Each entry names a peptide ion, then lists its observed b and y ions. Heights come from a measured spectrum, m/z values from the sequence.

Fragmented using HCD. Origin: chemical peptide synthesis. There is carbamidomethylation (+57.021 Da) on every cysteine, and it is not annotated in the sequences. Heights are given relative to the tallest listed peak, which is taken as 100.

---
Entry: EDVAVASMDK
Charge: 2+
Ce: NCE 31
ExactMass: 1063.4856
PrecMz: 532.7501
mz: [147.11, 245.08, 262.14, 325.66, 344.15, 393.18, 410.72, 415.18, 480.21, 514.25, 551.25, 650.32, 721.35, 820.42, 935.45]
intensity: [12, 48, 15, 2, 16, 14, 1, 10, 35, 1, 100, 69, 83, 24, 5]
annotation: ["y1", "b2", "y2", "y6++", "b3", "y3", "y8++", "b4", "y4", "b5", "y5", "y6", "y7", "y8", "y9"]

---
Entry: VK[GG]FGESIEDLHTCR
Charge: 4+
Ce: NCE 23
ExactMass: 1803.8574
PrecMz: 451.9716
mz: [171.61, 175.12, 287.13, 335.15, 338.18, 342.21, 343.67, 348.50, 377.51, 381.69, 401.19, 436.20, 465.71, 488.56, 489.28, 522.25, 544.26, 546.30, 565.77, 569.27, 573.26, 630.29, 658.80, 675.35, 686.34, 732.33, 762.38, 801.37, 930.41]
intensity: [1, 1, 5, 2, 9, 7, 20, 8, 8, 4, 12, 10, 100, 8, 3, 41, 2, 9, 71, 9, 9, 8, 11, 17, 3, 7, 21, 4, 4]
annotation: ["b2++", "y1", "y4++", "y2", "b5++", "b2", "y5++", "y8+++", "y9+++", "b6++", "y6++", "y3", "y7++", "y12+++", "b3", "y8++", "b13+++", "b4", "y9++", "y13+++", "y4", "y10++", "y11++", "b5", "y5", "y12++", "b6", "y6", "y7"]

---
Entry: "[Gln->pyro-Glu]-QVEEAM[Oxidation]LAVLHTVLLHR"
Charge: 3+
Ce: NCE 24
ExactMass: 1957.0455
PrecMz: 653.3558
mz: [175.12, 211.11, 269.68, 340.15, 425.26, 438.26, 469.19, 494.81, 538.35, 540.23, 544.34, 579.86, 636.40, 637.41, 661.33, 687.27, 709.92, 738.46, 745.44, 800.35, 809.96, 871.39, 874.48, 970.46, 988.61]
intensity: [3, 18, 2, 25, 4, 9, 27, 17, 13, 23, 56, 57, 61, 9, 1, 23, 79, 3, 100, 8, 48, 9, 9, 2, 1]
annotation: ["y1", "b2", "y4++", "b3", "y3", "y7++", "b4", "y8++", "y4", "b5", "y9++", "y10++", "y11++", "y5", "b12++", "b6", "y12++", "y6", "y13++", "b7", "y14++", "b8", "y15++", "b9", "y8"]